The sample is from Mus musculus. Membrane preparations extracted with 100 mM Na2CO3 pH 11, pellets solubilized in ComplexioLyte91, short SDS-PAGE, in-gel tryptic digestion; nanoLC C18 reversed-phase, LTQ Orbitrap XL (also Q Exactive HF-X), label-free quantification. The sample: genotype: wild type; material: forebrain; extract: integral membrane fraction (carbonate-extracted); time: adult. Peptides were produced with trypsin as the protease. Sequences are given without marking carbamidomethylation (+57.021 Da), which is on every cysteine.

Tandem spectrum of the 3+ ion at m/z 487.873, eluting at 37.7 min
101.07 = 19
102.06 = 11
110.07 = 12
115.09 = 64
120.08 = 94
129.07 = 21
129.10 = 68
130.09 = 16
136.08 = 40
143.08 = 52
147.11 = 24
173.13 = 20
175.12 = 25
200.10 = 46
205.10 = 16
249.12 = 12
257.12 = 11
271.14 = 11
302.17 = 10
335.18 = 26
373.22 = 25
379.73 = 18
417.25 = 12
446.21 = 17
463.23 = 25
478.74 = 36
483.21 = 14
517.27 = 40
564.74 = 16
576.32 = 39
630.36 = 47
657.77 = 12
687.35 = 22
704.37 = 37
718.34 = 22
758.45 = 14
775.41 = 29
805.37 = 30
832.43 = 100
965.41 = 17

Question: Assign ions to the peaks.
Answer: y1 (175.12), y4 (417.25), y7 (718.34), y8 (805.37), y9 (965.41), y9^2+ (483.21), y10^2+ (564.74), y12^2+ (657.77), b2 (205.10), Imm-E (102.06), Imm-F (120.08), Imm-Y (136.08)

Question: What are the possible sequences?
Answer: FGEYCSGEDGKGR
P(correct): 0.99

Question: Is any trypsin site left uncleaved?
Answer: The count is 1, after K11.

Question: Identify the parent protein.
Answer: Uncharacterized protein KIAA0513 (Kiaa0513, Q8R0A7), residues 121 to 133 (other genes whose proteins hold it: 1).

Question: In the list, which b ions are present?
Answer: b2.